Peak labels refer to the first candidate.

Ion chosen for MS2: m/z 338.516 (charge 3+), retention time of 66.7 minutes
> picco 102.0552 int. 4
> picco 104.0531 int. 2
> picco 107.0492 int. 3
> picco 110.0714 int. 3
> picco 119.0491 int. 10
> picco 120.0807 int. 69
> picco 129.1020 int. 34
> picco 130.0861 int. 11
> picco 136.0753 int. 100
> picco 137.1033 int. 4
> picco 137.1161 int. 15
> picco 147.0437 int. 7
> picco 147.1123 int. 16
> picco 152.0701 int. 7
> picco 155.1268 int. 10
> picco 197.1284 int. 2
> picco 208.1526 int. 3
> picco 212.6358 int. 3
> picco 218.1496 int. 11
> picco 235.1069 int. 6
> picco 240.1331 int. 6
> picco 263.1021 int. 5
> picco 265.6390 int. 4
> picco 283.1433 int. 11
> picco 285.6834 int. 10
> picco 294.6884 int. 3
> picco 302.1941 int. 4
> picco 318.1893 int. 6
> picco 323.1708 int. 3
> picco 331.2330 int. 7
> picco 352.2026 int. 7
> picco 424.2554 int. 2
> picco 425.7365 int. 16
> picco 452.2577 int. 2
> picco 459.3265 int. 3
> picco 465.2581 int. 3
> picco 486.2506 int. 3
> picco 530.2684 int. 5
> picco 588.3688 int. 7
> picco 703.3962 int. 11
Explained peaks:
136.0753  imm Y
120.0807  imm F
129.1020  y_1-H2O
147.1123  y_1
425.7365  y_7^2+
703.3962  y_6
218.1496  y_2
130.0861  y_1-NH3
283.1433  a_2
285.6834  y_5-H2O^2+
331.2330  y_3
352.2026  y_6^2+
588.3688  y_5
235.1069  internal FD-CO
263.1021  internal FD
102.0552  imm E
486.2506  internal DEKI
459.3265  y_4
294.6884  y_5^2+
Candidates, best first:
* YFDEKIAK | 0.99
Modified residues: none
Elemental formula: C48H72N10O14
Calculated monoisotopic mass: 1012.5229 Da
Share of listed intensity explained: 76%
Protein: D-beta-hydroxybutyrate dehydrogenase, mitochondrial (BDH1, Q02338)
Order not fixed by the main ion series: none

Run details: The analysed material came from Homo sapiens. FFPE tissue protein extraction, Super-SILAC heavy reference spike-in, FASP digestion, strong anion exchange (SAX) fractionation into six fractions, LC-MS/MS on Q Exactive. The sample: material: prostate tissue (FFPE radical prostatectomy); extract: whole cell protein extract, SAX fractionated; method: Super-SILAC spike-in reference, Q Exactive. Digestion protease: trypsin. Fragmentation was done with HCD.